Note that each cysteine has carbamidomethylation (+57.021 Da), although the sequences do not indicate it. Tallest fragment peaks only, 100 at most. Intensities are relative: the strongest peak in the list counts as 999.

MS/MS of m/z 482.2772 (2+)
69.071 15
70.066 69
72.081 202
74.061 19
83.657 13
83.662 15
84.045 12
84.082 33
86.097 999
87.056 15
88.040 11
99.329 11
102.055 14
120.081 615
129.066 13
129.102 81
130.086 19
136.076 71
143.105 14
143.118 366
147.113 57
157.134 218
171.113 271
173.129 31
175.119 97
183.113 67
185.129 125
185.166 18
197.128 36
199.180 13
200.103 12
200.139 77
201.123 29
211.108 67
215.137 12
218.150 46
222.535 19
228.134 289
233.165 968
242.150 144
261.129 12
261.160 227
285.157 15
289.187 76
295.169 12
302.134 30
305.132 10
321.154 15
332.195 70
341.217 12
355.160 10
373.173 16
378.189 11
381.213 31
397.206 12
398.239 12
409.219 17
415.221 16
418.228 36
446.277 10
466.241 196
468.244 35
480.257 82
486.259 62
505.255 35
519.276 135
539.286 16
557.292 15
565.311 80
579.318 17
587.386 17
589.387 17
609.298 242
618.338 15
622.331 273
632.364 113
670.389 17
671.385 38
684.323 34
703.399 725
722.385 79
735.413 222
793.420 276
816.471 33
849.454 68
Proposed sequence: FIALTEAAK [99%]
Modified residues: none
Chemical formula: C45H74N10O13
Calculated mass: 962.5437 Da
Error: -4.0 ppm
Share of listed intensity explained: 55%
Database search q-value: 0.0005
Neutral mass: 962.540 Da
Peak annotations:
immonium L/I: 86.097
a2: 233.165
y7: 703.399
immonium F: 120.081
b2: 261.160
int. IA-CO: 157.134
y5: 519.276
int. IA: 185.129
y6: 632.364
y1-H2O: 129.102
y2-H2O: 200.139
y3: 289.187
b3: 332.195
y1: 147.113
y2: 218.150
y4: 418.228
y8: 816.471
immonium K-NH3: 84.082
int. TEA: 302.134
y2-NH3: 201.123
y1-NH3: 130.086
immonium T: 74.061
int. ALTE: 415.221
int. TEAA: 373.173
immonium E: 102.055
immonium E-H2O: 84.045

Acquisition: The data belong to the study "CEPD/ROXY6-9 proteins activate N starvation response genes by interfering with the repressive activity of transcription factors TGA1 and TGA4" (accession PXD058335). The sample under study is from Arabidopsis thaliana. Sample details: strain: Col-0; material: root; treatment: biotin 150 µM, 1 h; extract: streptavidin pull-down of biotinylated proteins. The proteins had been digested by trypsin. Instrument | Q Exactive HF. Fragment m/z values are singly charged equivalents where a charge could be assigned, and as recorded otherwise.